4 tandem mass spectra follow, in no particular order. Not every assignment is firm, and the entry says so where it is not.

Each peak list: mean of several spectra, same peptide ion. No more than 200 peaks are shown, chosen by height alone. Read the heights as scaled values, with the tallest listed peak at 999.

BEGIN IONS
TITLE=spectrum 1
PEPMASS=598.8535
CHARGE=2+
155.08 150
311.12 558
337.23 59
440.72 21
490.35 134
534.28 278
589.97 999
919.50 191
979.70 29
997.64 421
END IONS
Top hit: QAQATQPIVIK, probability 60%
Ion assignments:
- 997.64: y9
- 979.70: y9-H2O
- 490.35: y9-H2O++
- 311.12: b3-NH3
- 919.50: b9-H2O
- 589.97: parent-H2O++

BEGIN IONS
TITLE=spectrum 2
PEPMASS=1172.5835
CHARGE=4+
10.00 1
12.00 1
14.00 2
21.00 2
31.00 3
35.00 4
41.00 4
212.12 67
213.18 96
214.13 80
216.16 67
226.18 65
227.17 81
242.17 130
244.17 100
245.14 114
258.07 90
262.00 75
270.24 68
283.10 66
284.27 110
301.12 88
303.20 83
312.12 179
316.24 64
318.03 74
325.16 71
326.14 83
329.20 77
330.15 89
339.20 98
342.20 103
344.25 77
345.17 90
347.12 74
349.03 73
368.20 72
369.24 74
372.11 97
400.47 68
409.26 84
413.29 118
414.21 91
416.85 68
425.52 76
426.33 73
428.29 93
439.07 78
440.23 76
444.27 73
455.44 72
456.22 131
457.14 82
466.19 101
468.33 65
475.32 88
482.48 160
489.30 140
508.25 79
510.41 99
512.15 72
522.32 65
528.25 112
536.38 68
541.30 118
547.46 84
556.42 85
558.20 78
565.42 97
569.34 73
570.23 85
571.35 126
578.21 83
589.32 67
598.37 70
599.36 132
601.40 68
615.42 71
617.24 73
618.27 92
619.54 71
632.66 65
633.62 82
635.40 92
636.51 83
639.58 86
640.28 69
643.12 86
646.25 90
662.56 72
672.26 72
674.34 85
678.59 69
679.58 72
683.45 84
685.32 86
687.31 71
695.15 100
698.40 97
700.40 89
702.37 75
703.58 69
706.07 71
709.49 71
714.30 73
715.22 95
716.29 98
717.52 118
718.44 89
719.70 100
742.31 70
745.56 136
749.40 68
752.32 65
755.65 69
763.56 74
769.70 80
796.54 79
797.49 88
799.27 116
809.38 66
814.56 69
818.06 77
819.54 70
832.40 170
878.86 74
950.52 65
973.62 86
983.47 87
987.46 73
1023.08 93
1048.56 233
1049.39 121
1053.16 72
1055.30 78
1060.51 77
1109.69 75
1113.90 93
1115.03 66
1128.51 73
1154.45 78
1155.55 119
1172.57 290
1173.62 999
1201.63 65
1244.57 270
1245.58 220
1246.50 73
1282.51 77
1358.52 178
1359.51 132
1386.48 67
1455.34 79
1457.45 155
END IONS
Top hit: LQPNDTRDDVQSIAAQIYEGLSFGVGDAVIGVNPVTDDVENLSR, probability 90%
Cleavages seen: 15 of 43
Ion assignments:
- 262.00: y2
- 489.30: y4
- 618.27: y5
- 717.52: y6
- 832.40: y7
- 416.85: y7++
- 1048.56: y9
- 1244.57: y11
- 1358.52: y12
- 242.17: b2
- 339.20: b3
- 413.29: b7++
- 1055.30: b9
- 528.25: b9++
- 1154.45: b10
- 1282.51: b11
- 685.32: b12++
- 245.14: y2-NH3 or y4++
- 1049.39: y9 M+1
- 1245.58: y11 M+1
- 1359.51: y12 M+1

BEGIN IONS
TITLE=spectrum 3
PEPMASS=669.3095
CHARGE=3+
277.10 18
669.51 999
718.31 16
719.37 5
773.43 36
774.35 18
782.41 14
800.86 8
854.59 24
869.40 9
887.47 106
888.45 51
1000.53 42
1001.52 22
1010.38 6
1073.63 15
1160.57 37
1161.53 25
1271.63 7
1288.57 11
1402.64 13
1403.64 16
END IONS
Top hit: LM(+15.99)ETLNQC(+57.02)INAGHEMTK, probability 90%
Cleavages seen: 6 of 16
Ion assignments:
- 773.43: y7
- 887.47: y8
- 1000.53: y9
- 1160.57: y10
- 1288.57: y11
- 1402.64: y12
- 718.31: b6
- 869.40: y8-H2O
- 1271.63: y11-NH3
- 800.86: y14-NH3++
- 719.37: b6 M+1
- 774.35: y7 M+1
- 888.45: y8 M+1
- 1001.52: y9 M+1
- 1161.53: y10 M+1

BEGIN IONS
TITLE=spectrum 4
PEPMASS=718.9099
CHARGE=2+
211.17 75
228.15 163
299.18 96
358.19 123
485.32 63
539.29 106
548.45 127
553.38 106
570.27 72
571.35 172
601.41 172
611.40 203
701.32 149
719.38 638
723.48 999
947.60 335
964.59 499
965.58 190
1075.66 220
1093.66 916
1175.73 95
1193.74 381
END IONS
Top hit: LMVEQILTDL(+6.02)QK, probability 90%
Cleavages seen: 4 of 11
Ion assignments:
- 723.48: y6
- 964.59: y8
- 1093.66: y9
- 601.41: b5
- 947.60: y8-NH3
- 1075.66: y9-H2O
- 1175.73: y10-NH3
- 228.15: b2-NH3
- 965.58: y8 M+1

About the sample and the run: Material from Escherichia coli was analysed. Fragment ions were generated by HCD. Fragments were measured at unit resolution, so match them within 0.5 m/z.